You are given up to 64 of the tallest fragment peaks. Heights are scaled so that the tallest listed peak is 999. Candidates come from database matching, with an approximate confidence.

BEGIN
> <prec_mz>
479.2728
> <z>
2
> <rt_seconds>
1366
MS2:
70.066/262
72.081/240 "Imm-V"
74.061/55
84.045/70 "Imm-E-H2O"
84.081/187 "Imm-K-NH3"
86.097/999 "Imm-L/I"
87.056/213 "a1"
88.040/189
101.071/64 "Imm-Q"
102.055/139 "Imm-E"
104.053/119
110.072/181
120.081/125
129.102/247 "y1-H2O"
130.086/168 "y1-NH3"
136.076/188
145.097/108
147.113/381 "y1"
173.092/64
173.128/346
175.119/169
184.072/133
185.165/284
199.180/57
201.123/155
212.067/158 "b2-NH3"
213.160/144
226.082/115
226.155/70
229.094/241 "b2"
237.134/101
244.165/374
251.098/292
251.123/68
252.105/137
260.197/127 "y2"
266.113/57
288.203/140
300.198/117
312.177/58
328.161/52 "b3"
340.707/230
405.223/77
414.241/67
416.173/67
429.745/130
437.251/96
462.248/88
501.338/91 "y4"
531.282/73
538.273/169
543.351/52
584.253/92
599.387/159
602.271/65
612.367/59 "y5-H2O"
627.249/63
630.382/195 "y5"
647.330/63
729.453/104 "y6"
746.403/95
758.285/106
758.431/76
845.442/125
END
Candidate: NNVEQIIK [near certain]
Molecular formula: C41H72N12O14
Share of listed intensity explained: 38%
Cleavages seen: 5 of 7
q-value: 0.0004
Species: Psylliodes chrysocephalus
Precursor neutral mass: 956.531 Da
Residues the ladder does not order: Q5-I6

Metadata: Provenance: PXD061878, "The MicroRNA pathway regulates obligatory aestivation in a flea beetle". This one is from Psylliodes chrysocephalus. Whole bodies of four females pooled, urea/thiourea extraction, chloroform/methanol precipitation, trypsin digestion in RapiGest, C18 StageTip cleanup; nano-LC reversed phase on Q Exactive HF, data-dependent top-10 HCD, label-free quantification in MaxQuant. Recorded for this sample: material: whole body, adult females (pool of 4). Enzyme: trypsin. Fragmentation was carried out by HCD.